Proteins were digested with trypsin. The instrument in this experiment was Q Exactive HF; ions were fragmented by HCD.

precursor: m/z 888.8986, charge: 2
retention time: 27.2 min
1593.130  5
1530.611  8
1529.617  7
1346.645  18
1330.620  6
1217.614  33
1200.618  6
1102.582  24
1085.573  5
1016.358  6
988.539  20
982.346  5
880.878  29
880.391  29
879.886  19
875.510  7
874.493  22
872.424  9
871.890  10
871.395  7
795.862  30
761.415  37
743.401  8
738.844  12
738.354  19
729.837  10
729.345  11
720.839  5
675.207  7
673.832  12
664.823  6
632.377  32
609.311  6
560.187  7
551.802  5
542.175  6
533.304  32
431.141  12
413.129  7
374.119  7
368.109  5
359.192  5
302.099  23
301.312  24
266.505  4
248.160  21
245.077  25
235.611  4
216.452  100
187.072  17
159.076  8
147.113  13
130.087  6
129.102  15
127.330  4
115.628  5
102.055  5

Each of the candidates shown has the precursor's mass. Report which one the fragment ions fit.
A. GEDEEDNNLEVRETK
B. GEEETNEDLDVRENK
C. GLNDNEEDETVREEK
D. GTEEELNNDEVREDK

Best fit: A
Counting the matched b and y ions gives 21 for A, 3 for B, 2 for C and 2 for D.

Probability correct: 0.99
Assignments: 102.055 [Imm-E]; 129.102 [y1-H2O]; 130.087 [y1-NH3]; 147.113 [y1]; 159.076 [a2]; 187.072 [b2]; 245.077 [int. ED]; 248.160 [y2]; 302.099 [b3]; 359.192 [y3-H2O]; 374.119 [int. EDE]; 413.129 [b4-H2O]; 431.141 [b4]; 533.304 [y4]; 542.175 [b5-H2O]; 551.802 [y9++]; 560.187 [b5]; 609.311 [y10++]; 632.377 [y5]; 664.823 [y11-H2O++]; 673.832 [y11++]; 675.207 [b6]; 729.345 [y12-H2O++]; 729.837 [y12-NH3++]; 738.354 [y12++]; 743.401 [y6-H2O]; 761.415 [y6]; 795.862 [y13++]; 874.493 [y7]; 879.886 [parent-H2O++]; 880.391 [parent-NH3++]; 988.539 [y8]; 1085.573 [y9-NH3]; 1102.582 [y9]; 1217.614 [y10]; 1346.645 [y11]; 1529.617 [b13]; 1530.611 [b13 isotope]